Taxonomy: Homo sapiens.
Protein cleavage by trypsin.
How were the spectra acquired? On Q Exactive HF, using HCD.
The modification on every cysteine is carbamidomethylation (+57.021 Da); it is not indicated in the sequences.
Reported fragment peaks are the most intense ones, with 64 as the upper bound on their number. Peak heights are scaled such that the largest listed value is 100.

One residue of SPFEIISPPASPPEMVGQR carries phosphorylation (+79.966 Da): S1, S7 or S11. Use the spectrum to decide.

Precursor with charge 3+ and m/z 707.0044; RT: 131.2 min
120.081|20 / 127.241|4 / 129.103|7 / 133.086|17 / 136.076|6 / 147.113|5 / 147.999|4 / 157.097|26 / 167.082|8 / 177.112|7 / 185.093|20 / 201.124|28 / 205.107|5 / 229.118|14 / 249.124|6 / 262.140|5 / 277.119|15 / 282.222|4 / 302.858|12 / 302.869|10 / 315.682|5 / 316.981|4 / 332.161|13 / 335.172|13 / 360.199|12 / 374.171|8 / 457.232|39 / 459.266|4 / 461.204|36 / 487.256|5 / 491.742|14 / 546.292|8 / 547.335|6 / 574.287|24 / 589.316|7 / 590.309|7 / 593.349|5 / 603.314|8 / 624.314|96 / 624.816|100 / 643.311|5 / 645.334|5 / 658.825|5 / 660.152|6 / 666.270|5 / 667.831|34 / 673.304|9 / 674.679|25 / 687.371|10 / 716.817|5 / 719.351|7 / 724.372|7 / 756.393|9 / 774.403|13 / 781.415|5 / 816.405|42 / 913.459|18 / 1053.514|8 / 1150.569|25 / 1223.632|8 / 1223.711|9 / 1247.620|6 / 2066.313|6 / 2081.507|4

The site is S11, and the peptide is written SPFEIISPPAS[+79.9663]PPEMVGQR. The evidence from y12(2+) at 673.304 and b7 at 774.403 fits S11 and not S7. Placement on S11 fits b2 at 185.093, b4 at 461.204 and b5 at 574.287; placement on S1 does not.

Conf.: secure
Matched peaks:
mz,ion
120.08,imm(F)
157.10,a2
167.08,b2-H2O
185.09,b2
201.12,internal IS
249.12,internal FE-CO
277.12,internal FE
332.16,b3
360.20,y3
374.17,internal PFE
457.23,y8(2+)
459.27,y4
461.20,b4
487.26,internal PFEI
491.74,y9-H3PO4(2+)
546.29,a5
574.29,b5
590.31,y5
624.31,y12-H3PO4(2+)
624.82,y12-H3PO4(2+) 13C
667.83,y13-H3PO4(2+)
673.30,y12(2+)
687.37,b6
716.82,y13(2+)
719.35,y6
724.37,y14-H3PO4(2+)
756.39,b7-H2O
774.40,b7
816.41,y7
913.46,y8
1053.51,y10-H3PO4
1150.57,y11-H3PO4
1247.62,y12-H3PO4